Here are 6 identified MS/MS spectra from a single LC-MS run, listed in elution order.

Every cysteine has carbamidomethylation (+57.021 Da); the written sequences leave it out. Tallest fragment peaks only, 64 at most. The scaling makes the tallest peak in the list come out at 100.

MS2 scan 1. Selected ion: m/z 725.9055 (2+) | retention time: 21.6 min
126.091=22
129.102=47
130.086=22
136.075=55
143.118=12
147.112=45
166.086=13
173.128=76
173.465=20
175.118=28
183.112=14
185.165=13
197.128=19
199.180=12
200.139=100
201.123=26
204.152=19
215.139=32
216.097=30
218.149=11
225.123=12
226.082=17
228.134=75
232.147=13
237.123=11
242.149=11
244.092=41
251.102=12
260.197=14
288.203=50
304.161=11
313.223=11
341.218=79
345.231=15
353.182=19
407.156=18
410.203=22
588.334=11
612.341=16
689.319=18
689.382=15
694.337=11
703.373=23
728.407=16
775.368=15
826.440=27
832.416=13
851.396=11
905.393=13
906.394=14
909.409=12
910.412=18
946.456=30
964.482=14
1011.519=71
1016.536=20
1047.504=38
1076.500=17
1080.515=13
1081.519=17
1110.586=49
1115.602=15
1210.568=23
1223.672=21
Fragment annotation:
  129.102 y1-H2O
  130.086 y1-NH3
  147.112 y1
  200.139 a2
  228.134 b2
  260.197 y2
  313.223 a3
  341.218 b3
  588.334 y5
  612.341 y11^2
  689.382 y6
  826.440 y7
  1011.519 y9
  1110.586 y10
  1223.672 y11
Best match: NLLVGQHTAEQIK, probability 0.99
Mods: none
Molecular formula: C63H107N19O20
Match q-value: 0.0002
Stretches of unproven order: N1-L2, G5-Q6, A9-Q11

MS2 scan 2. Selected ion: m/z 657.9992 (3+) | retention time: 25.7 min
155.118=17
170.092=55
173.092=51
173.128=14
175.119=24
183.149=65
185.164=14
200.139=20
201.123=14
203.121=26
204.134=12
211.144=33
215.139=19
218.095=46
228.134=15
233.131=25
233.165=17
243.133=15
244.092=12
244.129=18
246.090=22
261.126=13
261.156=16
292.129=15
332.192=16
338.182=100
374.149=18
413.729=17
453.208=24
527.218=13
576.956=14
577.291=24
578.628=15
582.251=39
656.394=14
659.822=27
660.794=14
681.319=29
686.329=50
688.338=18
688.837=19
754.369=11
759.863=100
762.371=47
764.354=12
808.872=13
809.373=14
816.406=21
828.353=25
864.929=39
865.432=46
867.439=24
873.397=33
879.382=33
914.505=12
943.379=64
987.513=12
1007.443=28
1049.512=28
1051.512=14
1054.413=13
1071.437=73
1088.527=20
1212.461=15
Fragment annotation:
  173.092 b2
  204.134 y2
  244.129 b3
  261.156 y3
  332.192 y4
  576.956 y19^3
  577.291 y19^3+i
  686.329 y16^2
  759.863 y17^2
  816.406 y18^2
  864.929 y19^2
  865.432 y19^2+i
Best match: TAAPIFGGGGGGRPNMAQAGGK, probability 0.90
Mods: none
Molecular formula: C83H134N28O26S
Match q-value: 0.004
Stretches of unproven order: T1-A2, G7-Q18, G21-K22
Likely co-fragmented peptide: NMQDM(ox)VEDYR (2+, m/z 658.77): y1 175.119, b2 246.090, y2 338.182, b3 374.149, y3 453.208, y4 582.251, y5 681.319, y6 828.353, y7 943.379, y8 1071.437

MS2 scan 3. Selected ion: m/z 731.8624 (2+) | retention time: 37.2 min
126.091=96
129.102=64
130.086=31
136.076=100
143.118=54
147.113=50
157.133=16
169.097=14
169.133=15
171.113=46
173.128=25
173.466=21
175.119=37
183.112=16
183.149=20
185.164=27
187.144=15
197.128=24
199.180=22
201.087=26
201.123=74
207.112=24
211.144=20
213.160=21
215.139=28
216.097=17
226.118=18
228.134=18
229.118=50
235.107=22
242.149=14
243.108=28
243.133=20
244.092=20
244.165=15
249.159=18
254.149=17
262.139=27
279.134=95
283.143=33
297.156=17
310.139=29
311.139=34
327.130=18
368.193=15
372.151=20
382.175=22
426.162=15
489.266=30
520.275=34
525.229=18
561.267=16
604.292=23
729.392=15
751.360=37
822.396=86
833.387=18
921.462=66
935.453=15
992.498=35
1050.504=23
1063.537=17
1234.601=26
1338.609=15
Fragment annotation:
  129.102 y1-H2O
  130.086 y1-NH3
  143.118 a2
  147.113 y1
  171.113 b2
  228.134 b3
  243.108 int AGN
  262.139 y2
  372.151 int GNAE
  489.266 y4
  525.229 b6-NH3
  604.292 y5
  751.360 y6
  822.396 y7
  921.462 y8
  1050.504 y9
Best match: VAGNAEVAFDNIDK, probability 0.99
Mods: none
Molecular formula: C63H99N17O23
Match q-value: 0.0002
Stretches of unproven order: V1-A2, N4-A5, N11-I12

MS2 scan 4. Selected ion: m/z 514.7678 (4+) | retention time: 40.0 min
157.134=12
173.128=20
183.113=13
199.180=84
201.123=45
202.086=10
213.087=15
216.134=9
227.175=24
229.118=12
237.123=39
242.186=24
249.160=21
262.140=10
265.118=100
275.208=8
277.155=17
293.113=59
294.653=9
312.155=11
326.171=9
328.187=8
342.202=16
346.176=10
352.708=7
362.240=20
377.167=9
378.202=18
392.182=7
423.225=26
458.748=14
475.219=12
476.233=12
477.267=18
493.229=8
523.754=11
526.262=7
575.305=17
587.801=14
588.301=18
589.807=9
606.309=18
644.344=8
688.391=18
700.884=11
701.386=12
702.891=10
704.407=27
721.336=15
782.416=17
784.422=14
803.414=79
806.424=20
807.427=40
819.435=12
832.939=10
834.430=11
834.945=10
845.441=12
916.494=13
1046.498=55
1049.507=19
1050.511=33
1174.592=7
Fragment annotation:
  265.118 a2
  275.208 y2
  293.113 b2
  294.653 y5-H2O^2
  326.171 int PDI
  362.240 y3
  378.202 int TYI
  392.182 b3
  477.267 y4
  493.229 b4
  523.754 y9^2
  587.801 y10^2
  588.301 y5-H2O
  606.309 y5
  644.344 y11^2
  700.884 y12^2
  701.386 y12^2+i
  721.336 y6
  782.416 y13^2
  832.939 y14^2
  1046.498 y9
  1174.592 y10
Best match: YEVTYIIKPDIDEDSKK, probability 0.99
Mods: none
Molecular formula: C93H146N20O32
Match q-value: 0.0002
Stretches of unproven order: Y1-E2, P9-I11

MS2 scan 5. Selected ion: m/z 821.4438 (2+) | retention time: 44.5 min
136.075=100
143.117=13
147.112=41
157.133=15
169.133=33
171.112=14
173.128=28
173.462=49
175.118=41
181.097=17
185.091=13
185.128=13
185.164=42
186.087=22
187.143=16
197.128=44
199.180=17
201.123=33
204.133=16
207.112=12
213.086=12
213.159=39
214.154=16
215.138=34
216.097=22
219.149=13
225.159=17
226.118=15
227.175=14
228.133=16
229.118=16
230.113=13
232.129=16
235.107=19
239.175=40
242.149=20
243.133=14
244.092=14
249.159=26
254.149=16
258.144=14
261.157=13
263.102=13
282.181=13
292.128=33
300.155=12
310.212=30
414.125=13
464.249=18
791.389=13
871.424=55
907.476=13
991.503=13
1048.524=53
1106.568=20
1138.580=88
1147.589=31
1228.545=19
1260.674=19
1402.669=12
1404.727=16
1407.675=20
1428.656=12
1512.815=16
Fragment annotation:
  175.118 y1
  186.087 b2
  791.389 y7
  991.503 y9
  1048.524 y10
  1147.589 y11
  1260.674 y12
Best match: GQPVLVGTVAIESSER, probability 0.90
Mods: none
Molecular formula: C70H120N20O25
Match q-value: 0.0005
Stretches of unproven order: G1-Q2, P3-V4, T8-V9, A10-E15

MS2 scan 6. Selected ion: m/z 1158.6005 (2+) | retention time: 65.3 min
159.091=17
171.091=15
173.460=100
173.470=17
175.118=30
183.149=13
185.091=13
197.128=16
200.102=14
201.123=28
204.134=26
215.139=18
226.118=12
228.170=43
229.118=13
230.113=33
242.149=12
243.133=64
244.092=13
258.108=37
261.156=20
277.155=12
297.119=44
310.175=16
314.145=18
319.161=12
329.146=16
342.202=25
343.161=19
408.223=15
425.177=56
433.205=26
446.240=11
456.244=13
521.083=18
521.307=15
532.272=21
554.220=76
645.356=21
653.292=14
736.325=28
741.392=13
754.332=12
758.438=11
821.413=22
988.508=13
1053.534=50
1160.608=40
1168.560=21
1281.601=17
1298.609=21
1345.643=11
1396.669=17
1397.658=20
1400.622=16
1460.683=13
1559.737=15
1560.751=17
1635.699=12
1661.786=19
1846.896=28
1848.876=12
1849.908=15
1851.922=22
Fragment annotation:
  204.134 y2
  215.139 a2
  243.133 b2
  319.161 y3
  342.202 b3
  433.205 y4
  532.272 y5
  645.356 y6
  758.438 y7
  1846.896 y17
Best match: LEVKPGDEVTFDEVILVNDGK, probability 0.90
Mods: none
Molecular formula: C103H166N24O36
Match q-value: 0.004
Stretches of unproven order: L1-E2, P5-V14, G20-K21

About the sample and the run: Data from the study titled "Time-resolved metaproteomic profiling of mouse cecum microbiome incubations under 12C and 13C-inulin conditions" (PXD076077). Enzyme used for proteolysis: trypsin. Tandem mass spectra were obtained on Orbitrap Fusion by means of HCD fragmentation.